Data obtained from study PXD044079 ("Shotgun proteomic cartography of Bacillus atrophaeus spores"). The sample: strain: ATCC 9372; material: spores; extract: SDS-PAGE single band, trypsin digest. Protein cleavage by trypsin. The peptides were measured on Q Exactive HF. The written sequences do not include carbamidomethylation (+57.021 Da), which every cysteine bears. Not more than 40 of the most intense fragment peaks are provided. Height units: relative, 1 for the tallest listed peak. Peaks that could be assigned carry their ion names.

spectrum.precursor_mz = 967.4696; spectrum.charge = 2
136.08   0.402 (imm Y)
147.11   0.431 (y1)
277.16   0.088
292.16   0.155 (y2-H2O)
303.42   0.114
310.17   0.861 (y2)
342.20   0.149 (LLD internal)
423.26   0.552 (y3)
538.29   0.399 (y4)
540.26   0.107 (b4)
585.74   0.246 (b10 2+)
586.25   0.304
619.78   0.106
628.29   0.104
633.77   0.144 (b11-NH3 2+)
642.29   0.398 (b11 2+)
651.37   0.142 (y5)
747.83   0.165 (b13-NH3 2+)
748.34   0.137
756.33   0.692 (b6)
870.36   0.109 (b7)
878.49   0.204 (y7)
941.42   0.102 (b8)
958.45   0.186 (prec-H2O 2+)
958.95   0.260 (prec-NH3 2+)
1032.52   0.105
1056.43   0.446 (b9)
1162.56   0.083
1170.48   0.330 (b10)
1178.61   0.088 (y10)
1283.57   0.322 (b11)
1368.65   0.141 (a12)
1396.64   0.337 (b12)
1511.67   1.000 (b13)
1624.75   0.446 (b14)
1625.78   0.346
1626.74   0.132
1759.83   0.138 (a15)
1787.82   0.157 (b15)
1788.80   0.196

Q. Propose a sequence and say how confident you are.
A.
#1 YGYRTDNADNLLDLYK (confident, 99%)

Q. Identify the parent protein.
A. Glutamyl-tRNA(Gln) amidotransferase subunit A (gatA, A0ABM5LTF3), residues 329 to 344.

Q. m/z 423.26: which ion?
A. The identity of the m/z 423.26 peak is y3: the last 3 residues (LYK), charge 1+.

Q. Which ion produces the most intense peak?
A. Ion b13 is the peak at m/z 1511.67: the first 13 residues (YGYRTDNADNLLD), charge 1+.

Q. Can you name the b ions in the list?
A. b4, b6, b7, b8, b9, b10, b11, b12, b13, b14 and b15.